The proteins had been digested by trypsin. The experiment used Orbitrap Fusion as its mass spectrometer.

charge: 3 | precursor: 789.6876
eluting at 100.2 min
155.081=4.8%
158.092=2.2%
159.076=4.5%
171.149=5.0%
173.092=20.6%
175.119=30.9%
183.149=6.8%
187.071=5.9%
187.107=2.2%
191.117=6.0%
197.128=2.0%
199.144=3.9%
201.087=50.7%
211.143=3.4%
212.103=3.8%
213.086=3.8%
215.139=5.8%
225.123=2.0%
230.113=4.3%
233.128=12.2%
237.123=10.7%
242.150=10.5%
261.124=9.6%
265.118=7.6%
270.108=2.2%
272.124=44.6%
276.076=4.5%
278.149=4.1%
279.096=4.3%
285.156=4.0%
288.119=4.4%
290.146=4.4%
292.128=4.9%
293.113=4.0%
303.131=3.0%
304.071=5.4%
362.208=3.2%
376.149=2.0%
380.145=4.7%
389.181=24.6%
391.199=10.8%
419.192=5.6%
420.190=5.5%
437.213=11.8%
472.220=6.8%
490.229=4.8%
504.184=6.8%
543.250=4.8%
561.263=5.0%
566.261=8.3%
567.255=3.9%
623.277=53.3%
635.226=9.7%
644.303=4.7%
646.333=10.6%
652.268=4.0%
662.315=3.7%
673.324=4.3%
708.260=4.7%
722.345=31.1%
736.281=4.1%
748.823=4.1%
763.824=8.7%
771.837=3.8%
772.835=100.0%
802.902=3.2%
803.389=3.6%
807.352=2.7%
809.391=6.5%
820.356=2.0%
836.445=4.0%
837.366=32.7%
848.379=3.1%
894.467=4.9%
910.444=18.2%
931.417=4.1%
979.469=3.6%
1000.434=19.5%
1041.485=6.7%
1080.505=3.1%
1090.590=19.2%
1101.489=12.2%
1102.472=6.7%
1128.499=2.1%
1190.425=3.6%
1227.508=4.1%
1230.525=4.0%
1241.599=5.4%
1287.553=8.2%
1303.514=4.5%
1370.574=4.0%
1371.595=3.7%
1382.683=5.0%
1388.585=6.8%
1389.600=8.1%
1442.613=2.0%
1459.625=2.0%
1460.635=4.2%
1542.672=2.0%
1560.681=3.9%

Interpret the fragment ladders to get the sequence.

The precursor's neutral mass is 2366.041 Da, given m/z 789.6876 and charge 3+.

In the y series, reading runs from the C-terminus and begins at water plus a proton (19.018):
y1 175.119: +156.101 = R
y2 290.146: +115.027 = D
y3 437.213: +147.067 = F
y4 566.261: +129.048 = E
y5 623.277: +57.016 = G
y6 722.345: +99.068 = V
y7 837.366: +115.021 = D
y8 1000.434: +163.068 = Y
y9 1101.489: +101.055 = T
y10 1230.525: +129.036 = E
y11 1287.553: +57.028 = G
y12 1388.585: +101.032 = T
y13 1459.625: +71.040 = A
y14 1560.681: +101.056 = T
Last y ion to MH+: 806.37 = an unresolved gap

b series | from N-terminus | start H+ (1.007):
b2 201.087: +200.080 = perhaps A + E (order unknown)
b3 272.124: +71.037 = A
b4 419.192: +147.068 = F
b(n) 1080.505: +661.313 = an unresolved gap

From b 419.192, y 1560.681 and the neutral mass: 388.18 = an unresolved gap

Reading, N- to C-terminus: [gap 200.080]AF[gap 388.18]TATGETYDVGEFDR (unresolved stretches are given as masses).

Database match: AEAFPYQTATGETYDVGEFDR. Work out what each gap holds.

200.080: AE, 200.080 by calculation
388.18: PYQ, 388.175 by calculation
Whole peptide: calculated 2366.034 Da, measured 2366.041.

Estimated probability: 99%
Matched peaks: 158.092 (y1-NH3), 159.076 (internal TG), 173.092 (a2), 175.119 (y1), 187.071 (internal GE), 201.087 (b2), 212.103 (internal QT-H2O), 230.113 (internal QT), 233.128 (internal PY-CO), 237.123 (internal TY-CO), 261.124 (internal PY), 265.118 (internal TY), 270.108 (internal TGE-H2O), 272.124 (b3), 279.096 (internal YD), 288.119 (internal TGE), 290.146 (y2), 292.128 (internal YQ), 380.145 (internal TYD), 389.181 (internal PYQ), 391.199 (a4), 419.192 (b4), 420.190 (y3-NH3), 437.213 (y3), 490.229 (internal PYQT), 561.263 (internal PYQTA), 566.261 (y4), 623.277 (y5), 662.315 (internal PYQTAT), 722.345 (y6), 771.837 (y14-H2O^2), 820.356 (y7-NH3), 837.366 (y7), 1000.434 (y8), 1080.505 (b10), 1101.489 (y9), 1230.525 (y10), 1287.553 (y11), 1370.574 (y12-H2O), 1388.585 (y12), 1389.600 (y12+i), 1442.613 (y13-NH3), 1459.625 (y13), 1542.672 (y14-H2O), 1560.681 (y14)